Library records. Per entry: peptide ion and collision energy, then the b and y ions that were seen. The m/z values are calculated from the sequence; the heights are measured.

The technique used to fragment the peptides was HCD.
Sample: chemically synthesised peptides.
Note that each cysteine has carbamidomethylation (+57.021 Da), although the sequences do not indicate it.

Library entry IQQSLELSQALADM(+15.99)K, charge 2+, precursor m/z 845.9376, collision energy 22
1121.551 1000 <y10>
242.150 982 <b2>
879.424 960 <y8>
1449.725 914 <y13>
480.212 877 <y4>
725.366 749 <y13^2>
992.508 712 <y9>
1321.667 700 <y12>
409.175 584 <y3>
370.208 422 <b3>
699.367 408 <b6>
812.451 376 <b7>
1234.635 364 <y11>
593.296 358 <y5>
1098.579 356 <b10>
664.333 342 <y6>
294.148 334 <y2>
792.392 330 <y7>
1211.663 305 <b11>
570.325 271 <b5>
1282.700 266 <b12>
789.396 261 <y14^2>
457.241 206 <b4>
1027.542 123 <b9>
1397.727 121 <b13>
899.483 114 <b8>
147.113 71 <y1>
440.216 55 <y8^2>

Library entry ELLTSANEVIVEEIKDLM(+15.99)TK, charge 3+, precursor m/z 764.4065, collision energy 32
243.134 1000 <b2>
968.501 723 <y17^2>
917.977 692 <y16^2>
1221.640 539 <y10>
874.461 447 <y15^2>
1334.724 400 <y11>
838.942 364 <y14^2>
1122.571 319 <y9>
993.529 270 <y8>
508.280 238 <y4>
751.402 233 <y6>
147.113 208 <y1>
1025.043 198 <y18^2>
667.865 155 <y11^2>
356.218 153 <b3>
717.400 148 <y12^2>
623.307 121 <y5>
248.160 91 <y2>

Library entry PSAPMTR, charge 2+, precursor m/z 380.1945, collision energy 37
662.329 1000 <y6>
504.260 685 <y4>
175.119 652 <y1>
575.297 421 <y5>
185.092 264 <b2>
407.207 169 <y3>
256.129 154 <b3>
252.634 118 <y4^2>
276.167 104 <y2>

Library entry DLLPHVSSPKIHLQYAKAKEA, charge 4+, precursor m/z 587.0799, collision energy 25
668.706 1000 <y18^3>
229.118 281 <b2>
706.400 236 <y19^3>
636.355 109 <y17^3>
636.359 109 <y11^2>
342.202 87 <b3>
885.499 28 <y16^2>
835.965 25 <y15^2>
709.741 14 <b19^3>
557.646 14 <y15^3>
579.817 13 <y10^2>
590.668 11 <y16^3>
499.624 11 <y13^3>
780.425 10 <y7>
617.362 10 <y6>
522.631 9 <b14^3>
219.098 9 <y2>
700.406 9 <y12^2>
511.287 9 <y9^2>
662.872 8 <b12^2>
748.933 8 <y13^2>
576.314 7 <b5>
546.325 7 <y5>
424.575 6 <y11^3>
792.449 5 <y14^2>
390.716 5 <y7^2>
347.193 4 <y3>
908.484 4 <y8>
454.745 4 <y8^2>
576.986 4 <b15^3>
528.635 3 <y14^3>
273.666 3 <y5^2>

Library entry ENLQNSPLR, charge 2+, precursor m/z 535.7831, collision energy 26
586.331 1000 <y5>
714.389 672 <y6>
472.288 492 <y4>
385.256 438 <y3>
244.093 351 <b2>
827.473 327 <y7>
175.119 128 <y1>
414.240 126 <y7^2>
357.177 111 <b3>
357.698 63 <y6^2>
288.203 36 <y2>
485.235 30 <b4>
471.262 21 <y8^2>
599.278 14 <b5>
941.516 13 <y8>
686.310 13 <b6>
896.447 3 <b8>

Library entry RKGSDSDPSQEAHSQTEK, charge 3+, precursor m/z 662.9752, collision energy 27
621.291 1000 <y11^2>
746.343 598 <b7>
800.390 124 <y7>
920.906 116 <b17^2>
722.321 94 <y13^2>
594.268 88 <b11^2>
729.353 82 <y6>
929.432 80 <y8>
147.113 76 <y1>
698.316 74 <b13^2>
529.747 66 <b10^2>
373.675 64 <b7^2>
544.284 59 <b5>
930.428 54 <b9>
365.180 53 <y6^2>
629.787 52 <b12^2>
465.717 52 <b9^2>
592.294 51 <y5>
805.861 49 <b15^2>
741.832 46 <b14^2>
843.396 45 <b8>
1057.491 43 <y9>
529.249 41 <y9^2>

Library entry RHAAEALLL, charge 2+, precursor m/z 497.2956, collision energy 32
749.405 1000 <b7>
636.321 803 <b6>
318.664 567 <b6^2>
245.186 204 <y2>
565.284 153 <b5>
862.489 133 <b8>
283.146 121 <b5^2>
132.102 104 <y1>
375.206 66 <b7^2>
218.624 27 <b4^2>
436.242 21 <b4>
365.204 17 <b3>
294.167 15 <b2>
431.748 12 <b8^2>

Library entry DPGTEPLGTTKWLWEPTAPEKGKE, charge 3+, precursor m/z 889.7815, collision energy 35
687.367 1000 <y6>
956.505 833 <y9>
213.087 502 <b2>
270.108 492 <b3>
500.199 491 <b5>
371.156 431 <b4>
461.272 381 <y4>
1085.547 296 <y10>
478.756 251 <y9^2>
1084.573 241 <y19^2>
758.404 241 <y7>
333.177 204 <y3>
1271.627 118 <y11>
859.452 110 <y8>
276.155 96 <y2>
148.060 61 <y1>
710.336 61 <b7>
979.505 42 <y17^2>
1384.711 37 <y12>
642.317 34 <b12^2>
590.314 33 <y5>
767.357 33 <b8>
969.452 31 <b10>
344.187 30 <y6^2>
1097.547 28 <b11>
856.420 25 <b15^2>
1036.047 25 <y18^2>
379.706 21 <y7^2>
597.251 20 <b6>
1228.129 20 <y22^2>
1149.094 19 <y20^2>
1283.627 16 <b12>
636.317 15 <y11^2>
791.899 13 <b14^2>
1396.711 13 <b13>

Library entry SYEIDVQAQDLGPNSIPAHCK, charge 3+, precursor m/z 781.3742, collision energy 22
1046.510 1000 <y19^2>
925.447 899 <y17^2>
981.989 832 <y18^2>
251.103 486 <b2>
380.145 485 <b3>
818.399 477 <y15^2>
926.451 452 <y8>
754.370 301 <y14^2>
612.292 291 <y5>
867.933 286 <y16^2>
493.229 133 <b4>
707.325 129 <b6>
608.256 114 <b5>
540.766 99 <y10^2>
718.851 99 <y13^2>
512.256 85 <y9^2>
597.308 55 <y11^2>
1080.526 53 <y10>
654.822 47 <y12^2>
306.650 47 <y5^2>
906.420 47 <b8>
835.383 46 <b7>
1023.504 40 <y9>
1193.609 30 <y11>
307.143 17 <y2>
444.202 15 <y3>
1319.611 15 <b12>
1018.490 13 <b19^2>